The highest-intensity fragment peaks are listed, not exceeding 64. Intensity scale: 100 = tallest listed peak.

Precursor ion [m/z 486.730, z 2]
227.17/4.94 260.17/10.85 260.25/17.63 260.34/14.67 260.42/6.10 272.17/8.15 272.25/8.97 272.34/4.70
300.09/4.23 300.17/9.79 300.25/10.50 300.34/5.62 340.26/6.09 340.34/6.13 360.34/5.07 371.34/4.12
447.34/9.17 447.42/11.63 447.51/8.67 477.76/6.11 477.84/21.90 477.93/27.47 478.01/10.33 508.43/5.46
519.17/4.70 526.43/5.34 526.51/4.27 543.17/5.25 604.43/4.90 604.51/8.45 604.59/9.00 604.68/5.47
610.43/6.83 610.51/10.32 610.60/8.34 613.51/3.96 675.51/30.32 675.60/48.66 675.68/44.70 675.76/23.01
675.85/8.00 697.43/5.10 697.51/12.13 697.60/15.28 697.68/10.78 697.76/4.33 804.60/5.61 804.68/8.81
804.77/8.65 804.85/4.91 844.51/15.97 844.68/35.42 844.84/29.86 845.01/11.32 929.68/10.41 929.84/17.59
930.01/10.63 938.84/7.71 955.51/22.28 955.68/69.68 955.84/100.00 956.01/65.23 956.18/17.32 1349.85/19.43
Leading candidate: GAFSYSGQR
Match confidence: 75%
Measured neutral mass: 971.445 Da
Fragment assignments: 360.34 = y3; 447.42 = y4; 610.51 = y5; 697.60 = y6; 844.68 = y7; 526.43 = b5; 613.51 = b6; 508.43 = b5-H2O; 477.93 = parent-H2O²⁺

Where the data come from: Species in the dataset: Mycoplasmoides genitalium G37 and Mycoplasma mycoides subsp. capri str. GM12. Experimental condition: strain: JCVI-Syn3A; material: membrane-enriched cell fraction; genotype: synthetic minimal genome; medium: SP4 medium with 3 mg/mL maltose; time: stationary phase; extract: trypsin/Lys-C digest, C18 cleanup. Peptides were produced with trypsin as the protease. Data acquired on LTQ Orbitrap Velos Pro. Fragment masses are of low resolution, good to about 0.5 m/z.